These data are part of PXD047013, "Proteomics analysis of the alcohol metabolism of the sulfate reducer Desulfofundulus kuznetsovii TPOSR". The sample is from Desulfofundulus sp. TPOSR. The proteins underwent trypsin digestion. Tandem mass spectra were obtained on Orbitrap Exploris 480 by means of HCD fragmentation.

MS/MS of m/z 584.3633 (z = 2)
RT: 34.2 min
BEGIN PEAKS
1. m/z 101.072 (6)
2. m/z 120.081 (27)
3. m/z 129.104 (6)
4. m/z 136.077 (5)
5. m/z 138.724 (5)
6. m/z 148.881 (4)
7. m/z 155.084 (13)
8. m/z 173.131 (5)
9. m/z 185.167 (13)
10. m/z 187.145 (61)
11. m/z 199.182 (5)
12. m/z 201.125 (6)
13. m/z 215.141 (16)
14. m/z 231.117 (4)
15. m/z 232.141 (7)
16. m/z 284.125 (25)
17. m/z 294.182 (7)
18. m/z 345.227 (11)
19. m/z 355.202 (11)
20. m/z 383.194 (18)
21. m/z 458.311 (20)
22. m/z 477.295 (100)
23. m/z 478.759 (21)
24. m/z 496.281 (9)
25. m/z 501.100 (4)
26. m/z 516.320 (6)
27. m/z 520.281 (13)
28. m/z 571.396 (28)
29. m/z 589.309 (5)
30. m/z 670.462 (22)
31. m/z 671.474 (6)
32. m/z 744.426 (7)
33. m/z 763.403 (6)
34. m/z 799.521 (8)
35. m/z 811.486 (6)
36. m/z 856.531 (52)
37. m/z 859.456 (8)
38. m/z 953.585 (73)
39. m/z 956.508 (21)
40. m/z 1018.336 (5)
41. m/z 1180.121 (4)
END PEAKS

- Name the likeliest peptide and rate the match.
  TIPGEVLILGR
Chance of being right: 0.99

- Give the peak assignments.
    232.141 y2
  345.227 y3
  458.311 y4
  571.396 y5
  670.462 y6
  856.531 y8
  953.585 y9
  477.295 y9++
  215.141 b2
  294.182 b3-H2O
  187.145 a2
  155.084 internal-PG
  284.125 internal-PGE
  383.194 internal-PGEV
  496.281 internal-PGEVL

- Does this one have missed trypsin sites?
  No.

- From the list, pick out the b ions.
  b2.

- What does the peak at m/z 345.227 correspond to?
  That peak, m/z 345.227, is y3: the last 3 residues (LGR), charge 1+.

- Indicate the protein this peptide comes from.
  CO-methylating acetyl-CoA synthase (SAMN02745219_00980, A0A1M6DN89, Desulfofundulus thermosubterraneus), residues 155 to 165; number of other genes with the same peptide: 1.